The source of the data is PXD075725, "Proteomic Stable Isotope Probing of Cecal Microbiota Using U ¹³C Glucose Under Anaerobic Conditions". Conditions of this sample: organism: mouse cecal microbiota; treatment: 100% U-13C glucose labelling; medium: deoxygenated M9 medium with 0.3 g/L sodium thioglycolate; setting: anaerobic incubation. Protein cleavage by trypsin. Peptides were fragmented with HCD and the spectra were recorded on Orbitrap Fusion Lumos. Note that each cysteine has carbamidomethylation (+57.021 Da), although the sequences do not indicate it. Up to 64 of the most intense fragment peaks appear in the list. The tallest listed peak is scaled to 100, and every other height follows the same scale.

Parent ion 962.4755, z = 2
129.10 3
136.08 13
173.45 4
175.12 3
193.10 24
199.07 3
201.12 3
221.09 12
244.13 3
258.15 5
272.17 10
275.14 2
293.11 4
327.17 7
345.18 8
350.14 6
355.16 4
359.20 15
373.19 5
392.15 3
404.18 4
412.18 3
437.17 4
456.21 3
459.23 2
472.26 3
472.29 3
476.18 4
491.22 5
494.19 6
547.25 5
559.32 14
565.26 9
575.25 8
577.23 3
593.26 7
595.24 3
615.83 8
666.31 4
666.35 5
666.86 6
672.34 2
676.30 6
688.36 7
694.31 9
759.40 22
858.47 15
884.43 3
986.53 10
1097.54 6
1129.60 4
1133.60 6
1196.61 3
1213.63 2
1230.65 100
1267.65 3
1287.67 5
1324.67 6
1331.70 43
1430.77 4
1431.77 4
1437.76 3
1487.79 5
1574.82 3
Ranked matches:
1. GYESGVTPFQVAESISPR [confident]
Modifications: none; Theoretical neutral mass: 1922.9374 Da; Matched intensity: 83%; Bonds covered: 16 of 17; Residues the ladder does not order: G1-Y2
Assigned peaks:
- 175.12: y1
- 272.17: y2
- 359.20: y3
- 472.29: y4
- 559.32: y5
- 688.36: y6
- 759.40: y7
- 858.47: y8
- 986.53: y9
- 1133.60: y10
- 1230.65: y11
- 615.83: y11++
- 1331.70: y12
- 666.35: y12++
- 1430.77: y13
- 1487.79: y14
- 1574.82: y15
- 221.09: b2
- 350.14: b3
- 437.17: b4
- 494.19: b5
- 593.26: b6
- 694.31: b7
- 1213.63: y11-NH3
- 476.18: b5-H2O
- 575.25: b6-H2O
- 676.30: b7-H2O
- 193.10: a2
- 565.26: a6
- 666.31: a7
- 201.12: int. VT
- 244.13: int. SGV
- 293.11: int. YE
- 345.18: int. SGVT
- 373.19: int. PFQ
- 472.26: int. PFQV
- 672.34: int. PFQVAE
- 136.08: immonium Y
- 666.86: y12++ M+1
- 1431.77: y13 M+1
Likely also present: GTVTELGAVNVMTGVYTGR/2 at m/z 962.99, with b3 258.15, y8 884.43, y10 1097.54, y11 1196.61, y12 1267.65, y13 1324.67, y14 1437.76